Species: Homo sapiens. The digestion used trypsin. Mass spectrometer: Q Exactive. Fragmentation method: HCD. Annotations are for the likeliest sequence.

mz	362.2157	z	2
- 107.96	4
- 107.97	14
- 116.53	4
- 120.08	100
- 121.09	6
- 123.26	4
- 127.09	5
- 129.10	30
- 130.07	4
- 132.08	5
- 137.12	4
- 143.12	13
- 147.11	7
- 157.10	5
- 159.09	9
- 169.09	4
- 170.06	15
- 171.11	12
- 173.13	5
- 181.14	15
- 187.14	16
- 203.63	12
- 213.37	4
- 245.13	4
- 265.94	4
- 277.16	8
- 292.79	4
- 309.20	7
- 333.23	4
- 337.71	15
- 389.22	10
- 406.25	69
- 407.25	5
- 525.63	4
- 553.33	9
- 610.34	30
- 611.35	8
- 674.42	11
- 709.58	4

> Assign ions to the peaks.
m/z 181.14: y1+ +R(+6)
m/z 309.20: y3+ +GA
m/z 406.25: y4+ +P
m/z 203.63: y4++
m/z 553.33: y5+ +F
m/z 277.16: y5++
m/z 610.34: y6+ +G
m/z 171.11: b2+ +LG
m/z 389.22: y4-NH3+
m/z 143.12: a2+
m/z 245.13: int. FP
m/z 120.08: immonium F
m/z 121.09: immonium F isotope

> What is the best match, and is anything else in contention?
LGFPGAR(+6) [99%]

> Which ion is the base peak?
The signal at m/z 120.08 corresponds to immonium F, namely the immonium ion of phenylalanine.

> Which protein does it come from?
NmrA-like family domain-containing protein 1 (NMRAL1, Q9HBL8), residues 249 to 255.

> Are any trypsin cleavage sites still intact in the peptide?
None present.

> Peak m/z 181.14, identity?
The peak at m/z 181.14 is y1+: the last residue (R), charge 1+.